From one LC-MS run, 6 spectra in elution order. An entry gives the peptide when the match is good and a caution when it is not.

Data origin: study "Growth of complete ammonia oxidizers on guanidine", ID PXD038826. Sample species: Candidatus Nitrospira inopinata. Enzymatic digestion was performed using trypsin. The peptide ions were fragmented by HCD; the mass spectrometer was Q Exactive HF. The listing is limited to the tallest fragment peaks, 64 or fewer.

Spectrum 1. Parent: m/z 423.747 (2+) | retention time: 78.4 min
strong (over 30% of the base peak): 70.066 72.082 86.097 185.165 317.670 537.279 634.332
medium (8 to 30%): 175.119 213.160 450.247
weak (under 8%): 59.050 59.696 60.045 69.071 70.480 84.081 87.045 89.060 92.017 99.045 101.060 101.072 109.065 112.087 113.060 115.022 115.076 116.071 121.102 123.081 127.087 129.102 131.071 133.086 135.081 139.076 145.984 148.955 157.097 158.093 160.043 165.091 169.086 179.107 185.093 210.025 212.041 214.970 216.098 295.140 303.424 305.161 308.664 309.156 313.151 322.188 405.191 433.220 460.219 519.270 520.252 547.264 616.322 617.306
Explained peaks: 175.119 [y1 +R], 322.188 [y2 +F], 450.247 [y3 +Q], 537.279 [y4 +S], 634.332 [y5 +P], 317.670 [y5^2+], 213.160 [b2 +VI], 158.093 [y1-17], 305.161 [y2-17], 433.220 [y3-17], 519.270 [y4-18], 520.252 [y4-17], 616.322 [y5-18], 617.306 [y5-17], 308.664 [y5-18^2+], 309.156 [y5-17^2+], 185.165 [a2], 157.097 [int(PS-28)], 185.093 [int(PS)], 216.098 [int(SQ)], 295.140 [int(PSQ-18)], 313.151 [int(PSQ)], 460.219 [int(PSQF)], 60.045 [Imm-S], 70.066 [Imm-P], 72.082 [Imm-V], 86.097 [Imm-L/I], 101.072 [Imm-Q], 112.087 [Imm-R-17]
Ranked matches:
* VIPSQFR, moderate, 80%
* something unlisted, very low, 20%

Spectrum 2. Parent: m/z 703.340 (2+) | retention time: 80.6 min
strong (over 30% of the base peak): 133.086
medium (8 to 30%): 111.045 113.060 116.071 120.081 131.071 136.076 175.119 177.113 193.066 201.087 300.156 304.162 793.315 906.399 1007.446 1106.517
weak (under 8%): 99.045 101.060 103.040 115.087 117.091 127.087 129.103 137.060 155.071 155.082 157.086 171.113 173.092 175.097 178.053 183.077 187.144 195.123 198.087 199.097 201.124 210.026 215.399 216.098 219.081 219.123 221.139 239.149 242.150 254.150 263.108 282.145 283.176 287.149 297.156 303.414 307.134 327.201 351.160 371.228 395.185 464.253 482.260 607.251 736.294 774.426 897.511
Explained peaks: 175.119 [y1 +R], 304.162 [y2 +E], 607.251 [y5 +MGD], 736.294 [y6 +E], 793.315 [y7 +G], 906.399 [y8 +L], 1007.446 [y9 +T], 1106.517 [y10 +V], 201.087 [b2 +EA], 300.156 [b3 +V], 183.077 [b2-18], 282.145 [b3-18], 482.260 [b5-18], 173.092 [a2], 371.228 [int(AVVT)]
Ranked matches:
* EAVVTLGEMGDER, very high, 99%
Intensity explained: 28%
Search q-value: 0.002
From protein: HEAT repeat domain-containing protein (NITINOP_1706, A0A0S4KTN3)

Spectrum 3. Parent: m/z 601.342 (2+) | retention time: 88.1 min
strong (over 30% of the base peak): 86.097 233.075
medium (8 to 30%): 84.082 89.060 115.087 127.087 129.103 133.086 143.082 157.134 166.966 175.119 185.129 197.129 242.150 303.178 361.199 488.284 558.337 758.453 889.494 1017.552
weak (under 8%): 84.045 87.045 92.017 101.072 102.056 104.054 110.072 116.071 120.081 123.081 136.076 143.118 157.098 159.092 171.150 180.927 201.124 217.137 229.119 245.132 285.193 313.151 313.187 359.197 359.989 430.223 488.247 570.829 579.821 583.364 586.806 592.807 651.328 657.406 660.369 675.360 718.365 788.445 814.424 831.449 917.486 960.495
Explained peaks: 175.119 [y1 +R], 558.337 [y5], 657.406 [y6 +V], 758.453 [y7 +T], 889.494 [y8 +M], 1017.552 [y10 +GA], 185.129 [b2 +LA], 242.150 [b3 +G], 313.187 [b4 +A], 157.134 [a2], 285.193 [a4], 84.045 [Imm-Q-17], 86.097 [Imm-L/I], 101.072 [Imm-Q], 104.054 [Imm-M]
Ranked matches:
* LAGAMTVAQIAR, very high, 98%
Intensity explained: 32%
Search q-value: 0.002
From protein: Beta-lactamase (NITINOP_2591, A0A0S4KYM3)

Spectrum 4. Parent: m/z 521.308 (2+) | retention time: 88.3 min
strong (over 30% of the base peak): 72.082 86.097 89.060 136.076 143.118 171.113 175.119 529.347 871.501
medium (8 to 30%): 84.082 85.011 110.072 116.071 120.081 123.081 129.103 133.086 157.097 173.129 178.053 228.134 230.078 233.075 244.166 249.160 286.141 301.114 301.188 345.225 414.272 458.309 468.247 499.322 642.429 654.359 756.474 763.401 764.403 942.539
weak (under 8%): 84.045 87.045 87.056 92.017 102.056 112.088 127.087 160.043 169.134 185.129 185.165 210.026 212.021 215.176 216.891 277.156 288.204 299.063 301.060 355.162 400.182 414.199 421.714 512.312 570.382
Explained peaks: 175.119 [y1 +R], 288.204 [y2 +L], 345.225 [y3 +G], 458.309 [y4 +L], 529.347 [y5 +A], 642.429 [y6 +I], 756.474 [y7 +N], 871.501 [y8 +D], 942.539 [y9 +A], 171.113 [b2 +VA], 286.141 [b3 +D], 400.182 [b4 +N], 143.118 [a2], 185.129 [int(IA)], 228.134 [int(NI)], 230.078 [int(DN)], 301.114 [int(ADN)], 414.199 [int(ADNI)], 72.082 [Imm-V], 86.097 [Imm-L/I], 87.056 [Imm-N], 112.088 [Imm-R-17]
Ranked matches:
* VADNIALGLR, very high, 99%
Intensity explained: 55%
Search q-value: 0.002
From protein: ABC transporter, ATP-binding component, Fe3+ transport system (fbpC, A0A0S4KQY5)

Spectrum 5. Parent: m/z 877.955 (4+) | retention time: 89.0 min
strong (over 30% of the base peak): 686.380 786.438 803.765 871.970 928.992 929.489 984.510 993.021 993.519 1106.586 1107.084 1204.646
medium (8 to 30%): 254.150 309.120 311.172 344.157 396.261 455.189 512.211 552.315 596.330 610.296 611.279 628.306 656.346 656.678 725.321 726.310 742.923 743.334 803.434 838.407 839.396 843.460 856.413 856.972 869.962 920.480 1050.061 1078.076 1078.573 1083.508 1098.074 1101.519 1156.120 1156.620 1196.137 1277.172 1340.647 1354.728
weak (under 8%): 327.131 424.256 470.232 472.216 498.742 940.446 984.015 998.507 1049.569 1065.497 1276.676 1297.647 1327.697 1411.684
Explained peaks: 686.380 [y13^2+], 742.923 [y14^2+ +I], 786.438 [y15^2+ +S], 843.460 [y16^2+ +N], 871.970 [y17^2+ +G], 928.992 [y18^2+ +N], 993.021 [y19^2+ +Q], 1049.569 [y20^2+ +I], 1078.076 [y21^2+ +G], 1106.586 [y22^2+ +G], 1156.120 [y23^2+ +V], 1204.646 [y24^2+ +P], 803.434 [y24^3+], 1276.676 [y26^2+ +GS], 344.157 [b3 +QSQ], 472.216 [b4 +Q], 628.306 [b6 +GV], 743.334 [b7 +D], 856.413 [b8 +I], 1101.519 [b11 +TGS], 1297.647 [b13 +PV], 1411.684 [b15 +GG], 596.330 [y5-17], 1354.728 [y13-17], 920.480 [y18-17^2+], 984.015 [y19-18^2+], 984.510 [y19-17^2+], 1098.074 [y22-17^2+], 1196.137 [y24-17^2+], 327.131 [b3-17], 455.189 [b4-17], 512.211 [b5-17], 610.296 [b6-18], 611.279 [b6-17], 725.321 [b7-18], 726.310 [b7-17], 838.407 [b8-18], 839.396 [b8-17], 940.446 [b9-17], 1083.508 [b11-18], 254.150 [int(PVG)], 311.172 [int(PVGG)], 424.256 [int(PVGGI)], 552.315 [int(PVGGIQ)], 803.765 [y24^3+ M+1], 929.489 [y18^2+ M+1], 993.519 [y19^2+ M+1], 1078.573 [y21^2+ M+1], 1107.084 [y22^2+ M+1], 1156.620 [y23^2+ M+1], 1277.172 [y26^2+ M+1]
Ranked matches:
* QSQQGVDITGSPVGGIQNGNSIPATAYGVVPANRR, very high, 99%
Intensity explained: 91%
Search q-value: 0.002
From protein: Putative Iron(III) dicitrate transport protein FecA (NITINOP_1884, A0A0S4KUJ1)

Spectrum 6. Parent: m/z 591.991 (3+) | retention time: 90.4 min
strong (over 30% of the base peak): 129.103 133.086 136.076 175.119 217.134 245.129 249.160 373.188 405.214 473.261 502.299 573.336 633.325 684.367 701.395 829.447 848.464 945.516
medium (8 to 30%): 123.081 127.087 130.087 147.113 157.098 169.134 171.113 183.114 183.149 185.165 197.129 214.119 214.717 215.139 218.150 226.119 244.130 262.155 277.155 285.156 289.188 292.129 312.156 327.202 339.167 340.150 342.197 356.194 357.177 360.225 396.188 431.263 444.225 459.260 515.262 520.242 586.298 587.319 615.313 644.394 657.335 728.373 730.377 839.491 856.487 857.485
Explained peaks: 147.113 [y1 +K], 218.150 [y2 +A], 289.188 [y3 +A], 360.225 [y4 +A], 431.263 [y5 +A], 502.299 [y6 +A], 573.336 [y7 +A], 701.395 [y8 +Q], 848.464 [y9 +F], 945.516 [y10 +P], 473.261 [y10^2+], 277.155 [b2 +LY], 405.214 [b3 +Q], 633.325 [b5 +ID], 730.377 [b6 +P], 829.447 [b7 +V], 129.103 [y1-18], 130.087 [y1-17], 684.367 [y8-17], 615.313 [b5-18], 249.160 [a2], 169.134 [int(PV-28)], 197.129 [int(PV)], 214.119 [int(AAA)], 217.134 [int(PF-28)], 245.129 [int(PF)], 285.156 [int(AAAA)], 292.129 [int(YQ)], 312.156 [int(DPV)], 357.177 [int(QID)], 373.188 [int(PFQ)], 444.225 [int(PFQA)], 515.262 [int(PFQAA)], 520.242 [int(YQID)], 586.298 [int(PFQAAA)], 136.076 [Imm-Y]
Ranked matches:
* LYQIDPVPFQAAAAAAK, very high, 99%
Intensity explained: 75%
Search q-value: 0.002
From protein: Toluene efflux pump periplasmic linker protein TtgA (ttgA, A0A0S4KRY5)